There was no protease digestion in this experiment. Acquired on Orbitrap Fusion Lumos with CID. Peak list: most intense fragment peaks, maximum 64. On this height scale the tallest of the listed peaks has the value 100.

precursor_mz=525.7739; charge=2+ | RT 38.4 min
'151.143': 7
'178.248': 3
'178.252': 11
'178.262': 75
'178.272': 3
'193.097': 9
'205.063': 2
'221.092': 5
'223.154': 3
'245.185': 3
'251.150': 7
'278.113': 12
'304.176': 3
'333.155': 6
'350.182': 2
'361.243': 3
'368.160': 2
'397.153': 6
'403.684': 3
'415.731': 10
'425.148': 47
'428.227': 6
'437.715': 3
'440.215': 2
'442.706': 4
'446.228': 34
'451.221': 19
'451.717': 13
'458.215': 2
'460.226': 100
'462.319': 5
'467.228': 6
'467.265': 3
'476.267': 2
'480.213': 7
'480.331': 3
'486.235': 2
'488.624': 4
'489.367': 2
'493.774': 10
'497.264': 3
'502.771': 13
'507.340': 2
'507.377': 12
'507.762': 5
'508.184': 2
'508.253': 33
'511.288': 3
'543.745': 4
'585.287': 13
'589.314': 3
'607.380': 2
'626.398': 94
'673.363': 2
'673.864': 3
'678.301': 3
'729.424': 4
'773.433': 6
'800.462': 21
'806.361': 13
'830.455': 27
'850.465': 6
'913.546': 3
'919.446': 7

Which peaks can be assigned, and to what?
245.185 y2 +IL; 626.398 y5 +PRQ; 773.433 y6 +M[Oxidation]; 830.455 y7 +G; 415.731 y7++; 497.264 y8++ +Y; 221.092 b2 +GY; 278.113 b3 +G; 425.148 b4 +M[Oxidation]; 678.301 b6 +PR; 806.361 b7 +Q; 403.684 b7++; 919.446 b8 +I; 460.226 b8++; 451.221 b8-H2O++; 451.717 b8-NH3++; 193.097 a2; 397.153 a4; 493.774 parent-CH4SO++; 205.063 int. GM[Oxidation]; 458.215 int. GM[Oxidation]PR

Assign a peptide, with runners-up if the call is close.
GYGM[Oxidation]PRQIL
P(correct): 99%